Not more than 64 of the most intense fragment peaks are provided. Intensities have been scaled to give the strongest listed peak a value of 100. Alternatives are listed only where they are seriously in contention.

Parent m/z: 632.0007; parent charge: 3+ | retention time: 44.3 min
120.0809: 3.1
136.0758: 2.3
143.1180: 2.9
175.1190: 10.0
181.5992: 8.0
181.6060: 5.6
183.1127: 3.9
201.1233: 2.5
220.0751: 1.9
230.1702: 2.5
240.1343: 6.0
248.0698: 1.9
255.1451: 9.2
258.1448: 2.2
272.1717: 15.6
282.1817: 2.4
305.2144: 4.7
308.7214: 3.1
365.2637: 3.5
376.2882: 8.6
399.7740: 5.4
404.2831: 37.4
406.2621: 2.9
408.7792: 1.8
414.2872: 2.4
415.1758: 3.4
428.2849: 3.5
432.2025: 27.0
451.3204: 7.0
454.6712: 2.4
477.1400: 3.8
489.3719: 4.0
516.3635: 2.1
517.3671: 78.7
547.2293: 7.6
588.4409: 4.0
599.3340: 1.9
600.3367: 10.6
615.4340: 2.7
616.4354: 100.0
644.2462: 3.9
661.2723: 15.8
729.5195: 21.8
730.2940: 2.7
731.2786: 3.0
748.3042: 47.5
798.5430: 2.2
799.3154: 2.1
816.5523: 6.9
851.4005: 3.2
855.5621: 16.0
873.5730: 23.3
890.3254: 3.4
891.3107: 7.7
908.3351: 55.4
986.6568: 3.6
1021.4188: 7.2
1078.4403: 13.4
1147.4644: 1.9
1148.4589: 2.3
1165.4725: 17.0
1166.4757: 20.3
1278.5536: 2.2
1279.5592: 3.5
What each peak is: 175.12 -> y1+ +R, 272.17 -> y2+ +P, 432.20 -> y3+ +C[Carbamidomethyl], 547.23 -> y4+ +D, 661.27 -> y5+ +N, 748.30 -> y6+ +S, 908.34 -> y7+ +C[Carbamidomethyl], 454.67 -> y7++, 1021.42 -> y8+ +L, 1078.44 -> y9+ +G, 1165.47 -> y10+ +S, 1278.55 -> y11+ +L, 404.28 -> b1+ +[TMTpro]-V, 517.37 -> b2+ +I, 616.44 -> b3+ +V, 729.52 -> b4+ +L, 816.55 -> b5+ +S, 873.57 -> b6+ +G, 986.66 -> b7+ +L, 255.15 -> y2-NH3+, 415.18 -> y3-NH3+, 644.25 -> y5-NH3+, 730.29 -> y6-H2O+, 731.28 -> y6-NH3+, 890.33 -> y7-H2O+, 891.31 -> y7-NH3+, 1147.46 -> y10-H2O+, 798.54 -> b5-H2O+, 855.56 -> b6-H2O+, 376.29 -> a1+, 489.37 -> a2+, 588.44 -> a3+, 183.11 -> int LS-H2O, 201.12 -> int LS, 220.08 -> int C[Carbamidomethyl]S-CO, 240.13 -> int LSG-H2O, 248.07 -> int C[Carbamidomethyl]S, 258.14 -> int LSG, 477.14 -> int C[Carbamidomethyl]SND, 305.21 -> whole tag, 1148.46 -> y10-H2O+ isotope, 1166.48 -> y10+ isotope, 1279.56 -> y11+ isotope
Candidate: [TMTpro]-VIVLSGLC[Carbamidomethyl]SNDC[Carbamidomethyl]PR
How sure: 99%
Elemental formula: C73[13C]7H137N21[15N]2O25S2
Error: +1.6 ppm
Backbone bonds with an ion: 13 of 13
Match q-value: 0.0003
Protein match: T-cell immunomodulatory protein (Itfg1, Q99KW9)
Organism: Mus musculus
Neutral mass: 1892.980 Da

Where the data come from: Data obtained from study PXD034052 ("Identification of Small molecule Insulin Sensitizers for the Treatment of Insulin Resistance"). Derived from Mus musculus. The sample: multiplex: pooled TMTpro-16plex channels of mixed experimental conditions. The proteins underwent trypsin digestion. Peptides were fragmented with HCD and the spectra were recorded on Orbitrap Eclipse.